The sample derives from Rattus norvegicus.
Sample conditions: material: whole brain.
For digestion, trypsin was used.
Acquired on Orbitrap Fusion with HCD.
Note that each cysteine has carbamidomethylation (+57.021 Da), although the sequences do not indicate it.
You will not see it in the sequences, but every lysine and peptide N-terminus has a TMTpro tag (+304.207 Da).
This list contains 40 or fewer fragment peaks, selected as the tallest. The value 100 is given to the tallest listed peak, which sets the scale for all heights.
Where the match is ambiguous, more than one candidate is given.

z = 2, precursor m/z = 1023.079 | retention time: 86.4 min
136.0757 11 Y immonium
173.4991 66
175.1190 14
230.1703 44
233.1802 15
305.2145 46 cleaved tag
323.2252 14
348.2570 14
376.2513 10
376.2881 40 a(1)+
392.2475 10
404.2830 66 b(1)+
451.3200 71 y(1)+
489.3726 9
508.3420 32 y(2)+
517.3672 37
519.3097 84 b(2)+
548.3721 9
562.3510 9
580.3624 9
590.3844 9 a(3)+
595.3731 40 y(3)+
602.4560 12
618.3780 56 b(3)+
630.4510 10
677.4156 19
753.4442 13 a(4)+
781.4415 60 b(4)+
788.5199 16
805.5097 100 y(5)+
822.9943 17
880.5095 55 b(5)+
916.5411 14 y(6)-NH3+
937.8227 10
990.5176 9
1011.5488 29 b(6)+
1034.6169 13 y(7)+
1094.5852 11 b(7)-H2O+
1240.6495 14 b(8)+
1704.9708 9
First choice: VDVYVMTQPLSGK
ID confidence: 0.99
Elemental formula: C80[13C]14H155N17[15N]4O26S | Share of listed intensity explained: 68% | Cleavages seen: 10 of 12 | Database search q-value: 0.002 | Protein's organism: Rattus norvegicus | Neutral mass: 2044.143 Da | Residues whose order the peaks leave open: T7-Q8, P9-L10